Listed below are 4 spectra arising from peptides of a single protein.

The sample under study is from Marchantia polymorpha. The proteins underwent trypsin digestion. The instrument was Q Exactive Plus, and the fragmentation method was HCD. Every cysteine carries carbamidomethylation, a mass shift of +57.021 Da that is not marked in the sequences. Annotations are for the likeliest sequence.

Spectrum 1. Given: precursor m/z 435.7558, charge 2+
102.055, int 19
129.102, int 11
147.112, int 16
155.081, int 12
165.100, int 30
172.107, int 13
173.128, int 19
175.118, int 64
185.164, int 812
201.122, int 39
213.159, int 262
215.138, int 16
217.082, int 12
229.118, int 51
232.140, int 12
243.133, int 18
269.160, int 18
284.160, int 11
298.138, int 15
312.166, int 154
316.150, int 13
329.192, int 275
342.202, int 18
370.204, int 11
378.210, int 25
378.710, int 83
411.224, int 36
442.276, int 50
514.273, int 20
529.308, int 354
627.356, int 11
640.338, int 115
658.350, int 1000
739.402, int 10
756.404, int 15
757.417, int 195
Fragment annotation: 175.118 is y(1) | 232.140 is y(2) | 329.192 is y(3) | 442.276 is y(4) | 529.308 is y(5) | 658.350 is y(6) | 757.417 is y(7) | 213.159 is b(2) | 342.202 is b(3) | 312.166 is y(3)-NH3 | 640.338 is y(6)-H2O | 739.402 is y(7)-H2O | 370.204 is y(7)-H2O^2 | 411.224 is b(4)-H2O | 185.164 is a(2) | 155.081 is internal-PG | 173.128 is internal-SI-CO | 201.122 is internal-SI | 217.082 is internal-ES | 229.118 is internal-VE | 298.138 is internal-VES-H2O | 316.150 is internal-VES | 102.055 is immonium E
Peptide call: IVESIPGR - 0.99

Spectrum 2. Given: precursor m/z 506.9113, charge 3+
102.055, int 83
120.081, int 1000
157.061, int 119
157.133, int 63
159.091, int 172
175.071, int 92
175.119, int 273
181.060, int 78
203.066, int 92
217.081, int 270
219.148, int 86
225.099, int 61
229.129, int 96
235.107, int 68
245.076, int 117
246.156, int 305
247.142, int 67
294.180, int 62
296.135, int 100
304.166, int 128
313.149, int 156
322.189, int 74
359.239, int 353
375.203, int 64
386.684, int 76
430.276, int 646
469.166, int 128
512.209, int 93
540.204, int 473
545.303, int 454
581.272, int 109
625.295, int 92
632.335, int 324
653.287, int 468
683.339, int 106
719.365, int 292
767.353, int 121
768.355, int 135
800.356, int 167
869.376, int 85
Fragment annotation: 175.119 is y(1) | 246.156 is y(2) | 359.239 is y(3) | 430.276 is y(4) | 545.303 is y(5) | 632.335 is y(6) | 719.365 is y(7) | 245.076 is b(2) | 469.166 is b(4) | 540.204 is b(5) | 653.287 is b(6) | 800.356 is b(7) | 229.129 is y(2)-NH3 | 869.376 is b(8)-H2O | 217.081 is a(2) | 512.209 is a(5) | 625.295 is a(6) | 157.061 is internal-SS-H2O | 175.071 is internal-SS | 203.066 is internal-SD | 225.099 is internal-SH | 235.107 is internal-FS | 296.135 is internal-SHA | 322.189 is internal-HAL | 102.055 is immonium E | 120.081 is immonium F
Peptide call: DESHALFSSDAIAR - 0.99

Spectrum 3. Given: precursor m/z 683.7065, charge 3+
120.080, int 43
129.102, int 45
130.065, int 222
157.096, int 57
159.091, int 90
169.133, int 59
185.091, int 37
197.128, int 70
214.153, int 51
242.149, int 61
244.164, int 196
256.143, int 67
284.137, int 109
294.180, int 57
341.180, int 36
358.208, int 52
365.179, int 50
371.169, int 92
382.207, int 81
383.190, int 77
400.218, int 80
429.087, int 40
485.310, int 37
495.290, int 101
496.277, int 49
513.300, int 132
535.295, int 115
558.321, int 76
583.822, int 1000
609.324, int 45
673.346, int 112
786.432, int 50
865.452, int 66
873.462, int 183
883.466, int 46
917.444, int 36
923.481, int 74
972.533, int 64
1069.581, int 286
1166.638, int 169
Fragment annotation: 244.164 is y(2) | 358.208 is y(3) | 558.321 is y(5) | 673.346 is y(6) | 786.432 is y(7) | 873.462 is y(8) | 972.533 is y(9) | 1069.581 is y(10) | 535.295 is y(10)^2 | 1166.638 is y(11) | 583.822 is y(11)^2 | 242.149 is b(2) | 400.218 is b(4) | 513.300 is b(5) | 883.466 is b(8) | 129.102 is y(1)-H2O | 341.180 is y(3)-NH3 | 382.207 is b(4)-H2O | 383.190 is b(4)-NH3 | 495.290 is b(5)-H2O | 496.277 is b(5)-NH3 | 865.452 is b(8)-H2O | 214.153 is a(2) | 485.310 is a(5) | 157.096 is internal-SP-CO | 169.133 is internal-PV-CO | 185.091 is internal-SP | 197.128 is internal-PV | 256.143 is internal-PW-CO | 284.137 is internal-PW | 294.180 is internal-PPV | 371.169 is internal-PWS | 609.324 is internal-PPVSID | 159.091 is immonium W
Peptide call: QLSALPWSPPVSIDSINPK - 0.99

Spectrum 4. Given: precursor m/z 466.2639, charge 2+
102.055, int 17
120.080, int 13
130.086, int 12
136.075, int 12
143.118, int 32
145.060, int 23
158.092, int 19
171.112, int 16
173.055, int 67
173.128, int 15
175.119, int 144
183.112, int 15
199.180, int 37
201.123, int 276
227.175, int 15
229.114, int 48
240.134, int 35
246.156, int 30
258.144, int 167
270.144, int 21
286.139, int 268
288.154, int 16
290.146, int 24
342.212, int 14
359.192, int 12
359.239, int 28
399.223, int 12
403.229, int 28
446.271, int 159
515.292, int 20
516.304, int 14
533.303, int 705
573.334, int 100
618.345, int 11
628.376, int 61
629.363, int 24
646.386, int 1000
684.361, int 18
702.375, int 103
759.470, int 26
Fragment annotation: 175.119 is y(1) | 246.156 is y(2) | 359.239 is y(3) | 446.271 is y(4) | 533.303 is y(5) | 646.386 is y(6) | 759.470 is y(7) | 173.055 is b(2) | 286.139 is b(3) | 399.223 is b(4) | 158.092 is y(1)-NH3 | 342.212 is y(3)-NH3 | 515.292 is y(5)-H2O | 628.376 is y(6)-H2O | 629.363 is y(6)-NH3 | 145.060 is a(2) | 258.144 is a(3) | 143.118 is internal-GI-CO | 171.112 is internal-GI | 173.128 is internal-LS-CO | 183.112 is internal-LS-H2O | 199.180 is internal-IL-CO | 201.123 is internal-LS | 227.175 is internal-IL | 270.144 is internal-LSS-H2O | 288.154 is internal-LSS | 359.192 is internal-SSLA
Peptide call: DGILSSLAR - 0.99

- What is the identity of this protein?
  alanine transaminase (AXG93_4620s2190, A0A176VX62).

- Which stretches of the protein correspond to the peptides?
  QLSALPWSPPVSIDSINPK (44-62), DESHALFSSDAIAR (132-145), IVESIPGR (149-156), DGILSSLAR (414-422).

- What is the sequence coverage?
  They cover 9% of the protein, 50 of its 531 residues.